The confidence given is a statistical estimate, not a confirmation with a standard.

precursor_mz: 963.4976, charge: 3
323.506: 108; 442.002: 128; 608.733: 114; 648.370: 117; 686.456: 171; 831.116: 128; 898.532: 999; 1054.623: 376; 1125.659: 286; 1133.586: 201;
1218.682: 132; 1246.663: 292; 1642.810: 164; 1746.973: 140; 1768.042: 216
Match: YLETRVEELLGNC(cam)GEAGVPDLVSVLR (confidence 60%)
Assigned peaks: 686.456: y6, 898.532: y8, 1054.623: y10, 1125.659: y11, 1642.810: y16, 1133.586: b9, 1246.663: b10

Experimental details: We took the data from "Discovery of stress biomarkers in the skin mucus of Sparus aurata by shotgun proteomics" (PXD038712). The origin of the sample is Sparus aurata. Sample conditions: material: skin mucus; treatment: hypoxia. For digestion, trypsin was used. Analysis was carried out on Q Exactive.